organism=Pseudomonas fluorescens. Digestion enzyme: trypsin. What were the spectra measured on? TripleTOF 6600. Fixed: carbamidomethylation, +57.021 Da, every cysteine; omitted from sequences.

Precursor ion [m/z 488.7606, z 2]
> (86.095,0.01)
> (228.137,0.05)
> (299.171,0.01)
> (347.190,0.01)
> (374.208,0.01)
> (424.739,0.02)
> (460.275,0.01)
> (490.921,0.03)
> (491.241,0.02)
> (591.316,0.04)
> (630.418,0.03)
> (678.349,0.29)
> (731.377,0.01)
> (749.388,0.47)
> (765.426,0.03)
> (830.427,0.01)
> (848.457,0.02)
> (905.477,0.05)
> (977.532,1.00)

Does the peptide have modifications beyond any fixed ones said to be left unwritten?
No.

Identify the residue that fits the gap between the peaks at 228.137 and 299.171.
That is a gap of 71.034, so it matches alanine (A) (residue mass 71.037).

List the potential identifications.
AGVASMIAEK (0.99)

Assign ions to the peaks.
immonium L/I 86.095
b3 228.137
b4 299.171
y3 347.190
y4 460.275
y5 591.316
y6 678.349
y7-H2O 731.377
y7 749.388
y8 848.457
y9 905.477